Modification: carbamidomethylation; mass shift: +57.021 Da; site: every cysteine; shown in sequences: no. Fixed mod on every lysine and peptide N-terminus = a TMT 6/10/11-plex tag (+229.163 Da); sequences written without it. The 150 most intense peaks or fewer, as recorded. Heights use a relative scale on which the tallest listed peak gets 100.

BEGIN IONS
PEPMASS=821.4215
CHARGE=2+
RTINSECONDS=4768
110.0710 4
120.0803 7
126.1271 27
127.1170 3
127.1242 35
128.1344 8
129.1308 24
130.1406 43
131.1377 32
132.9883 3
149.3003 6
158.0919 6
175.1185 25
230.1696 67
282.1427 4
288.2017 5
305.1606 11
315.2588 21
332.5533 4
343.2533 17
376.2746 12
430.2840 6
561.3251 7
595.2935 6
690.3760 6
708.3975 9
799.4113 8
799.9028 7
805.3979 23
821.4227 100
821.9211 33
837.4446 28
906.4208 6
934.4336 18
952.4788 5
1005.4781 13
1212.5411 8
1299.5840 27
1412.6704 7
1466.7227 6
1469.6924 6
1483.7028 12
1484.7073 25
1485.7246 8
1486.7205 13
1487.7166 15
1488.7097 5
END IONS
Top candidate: ISMEDEATTLFR
P(correct): 0.99
Mods: only the fixed ones | Calculated monoisotopic mass: 1640.8283 Da | Precursor error: +0.1 ppm | Measured neutral mass: 1640.828 Da | Termini: one end was not made by the enzyme
Ion assignments: 120.08 [imm. F], 126.13 [reporter ion], 127.12 [reporter ion], 128.13 [reporter ion], 129.13 [reporter ion], 130.14 [reporter ion], 131.14 [reporter ion], 158.09 [y(1)-NH3], 175.12 [y(1)], 230.17 [cleaved tag], 305.16 [y(2)-NH3], 315.26 [a(1)], 343.25 [b(1)], 430.28 [b(2)], 561.33 [b(3)], 690.38 [b(4)], 708.40 [y(6)], 805.40 [b(5)], 821.42 [precursor++], 821.92 [precursor++ 13C], 837.44 [y(7)], 934.43 [b(6)], 952.48 [y(8)], 1005.48 [b(7)], 1212.54 [y(10)], 1299.58 [y(11)]

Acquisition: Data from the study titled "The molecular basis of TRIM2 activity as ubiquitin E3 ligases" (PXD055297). Species listed for the study: Homo sapiens and Mus musculus. Experimental condition: method: TMT isobaric labelling, high pH reversed-phase fractionation, nanoLC-MS/MS DDA; fraction: fraction 10. Protease used: trypsin. Fragmentation mode: HCD.